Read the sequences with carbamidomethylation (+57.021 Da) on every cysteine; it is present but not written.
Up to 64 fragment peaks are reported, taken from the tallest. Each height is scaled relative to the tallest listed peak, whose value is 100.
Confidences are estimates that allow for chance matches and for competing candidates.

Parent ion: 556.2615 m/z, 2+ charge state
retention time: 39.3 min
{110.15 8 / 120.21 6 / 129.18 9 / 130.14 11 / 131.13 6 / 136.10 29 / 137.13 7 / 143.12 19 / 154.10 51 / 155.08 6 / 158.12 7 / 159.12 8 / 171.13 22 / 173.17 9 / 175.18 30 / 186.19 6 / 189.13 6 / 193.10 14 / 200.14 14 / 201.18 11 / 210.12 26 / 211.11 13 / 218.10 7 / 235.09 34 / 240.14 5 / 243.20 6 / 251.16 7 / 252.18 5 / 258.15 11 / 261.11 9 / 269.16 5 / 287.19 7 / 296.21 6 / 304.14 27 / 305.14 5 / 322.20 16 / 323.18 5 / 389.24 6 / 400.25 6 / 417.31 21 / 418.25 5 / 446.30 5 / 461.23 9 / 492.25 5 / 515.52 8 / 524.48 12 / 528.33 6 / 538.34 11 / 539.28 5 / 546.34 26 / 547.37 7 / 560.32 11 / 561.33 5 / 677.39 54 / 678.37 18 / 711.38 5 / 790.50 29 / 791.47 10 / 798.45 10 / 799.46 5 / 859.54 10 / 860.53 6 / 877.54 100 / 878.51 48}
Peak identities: [(175.18, "y1"), (417.31, "y3"), (546.34, "y4"), (677.39, "y5"), (790.50, "y6"), (877.54, "y7"), (235.09, "b2"), (322.20, "b3"), (158.12, "y1-NH3"), (287.19, "y2-NH3"), (400.25, "y3-NH3"), (528.33, "y4-H2O"), (859.54, "y7-H2O"), (538.34, "a5"), (304.14, "b3-H2O or y2"), (418.25, "y3 iso1"), (678.37, "y5 iso1"), (791.47, "y6 iso1"), (878.51, "y7 iso1")]
Interpretation: SM(+15.99)SLMEIER
Chance of being right: 99%
Also possible: none found
Chemical formula: C44H78N12O17S2; Calculated monoisotopic mass: 1110.5049 Da; Mass error: +3.2 ppm; Backbone bonds with an ion: 6 of 8; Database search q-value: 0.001; Protein: RNA-editing substrate-binding complex 8 protein HEAT repeats domain-containing protein (Tb10.6k15.0150, Q389W4); Protein positions: 481-489; Protein's organism: Trypanosoma brucei

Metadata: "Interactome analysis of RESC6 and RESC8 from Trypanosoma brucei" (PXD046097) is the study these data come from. The sample derives from Trypanosoma brucei. The digestion used trypsin. MS instrument: Orbitrap Fusion Lumos | fragmentation: HCD. Fragments were measured at unit resolution, so match them within 0.5 m/z.